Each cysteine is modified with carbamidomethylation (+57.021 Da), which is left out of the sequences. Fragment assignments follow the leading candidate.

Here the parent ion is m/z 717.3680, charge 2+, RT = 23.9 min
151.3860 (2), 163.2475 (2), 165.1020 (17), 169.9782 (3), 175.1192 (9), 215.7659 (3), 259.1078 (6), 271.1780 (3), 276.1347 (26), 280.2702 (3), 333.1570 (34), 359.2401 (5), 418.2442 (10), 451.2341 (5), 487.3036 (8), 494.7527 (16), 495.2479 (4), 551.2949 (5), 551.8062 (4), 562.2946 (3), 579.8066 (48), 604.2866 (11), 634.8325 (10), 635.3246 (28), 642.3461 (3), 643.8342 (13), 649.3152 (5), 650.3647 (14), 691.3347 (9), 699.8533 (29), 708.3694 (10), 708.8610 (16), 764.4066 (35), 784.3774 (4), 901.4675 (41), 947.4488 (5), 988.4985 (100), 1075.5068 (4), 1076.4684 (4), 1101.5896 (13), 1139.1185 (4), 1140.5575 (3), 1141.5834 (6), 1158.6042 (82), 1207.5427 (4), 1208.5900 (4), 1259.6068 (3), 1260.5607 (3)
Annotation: y1 = 175.1192, b2-NH3 = 259.1078, y2-NH3 = 271.1780, b2 = 276.1347, b3 = 333.1570, y3 = 359.2401, y7++ = 451.2341, y4 = 487.3036, y8++ = 494.7527, y9++ = 551.2949, y10++ = 579.8066, y11-H2O++ = 634.8325, y11-NH3++ = 635.3246, y11++ = 643.8342, y5 = 650.3647, parent-H2O++ = 708.3694, parent-NH3++ = 708.8610, y6 = 764.4066, b7 = 784.3774, y7 = 901.4675, b8 = 947.4488, y8 = 988.4985, b9 = 1075.5068, y9 = 1101.5896, y10-NH3 = 1141.5834, y10 = 1158.6042
First choice: FQGISHNYQALR [secure]
Formula: C64H96N20O18; Error: +0.2 ppm; Intensity explained: 80%; Cleavages seen: 10 of 11; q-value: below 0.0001; Measured neutral mass: 1432.721 Da; Order taken from the database: A10-L11

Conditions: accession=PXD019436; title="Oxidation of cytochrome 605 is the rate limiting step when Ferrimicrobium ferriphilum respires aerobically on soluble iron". Organism: Ferrimicrobium acidiphilum DSM 19497. Protein cleavage by trypsin. Which instrument and fragmentation? Orbitrap Fusion and HCD.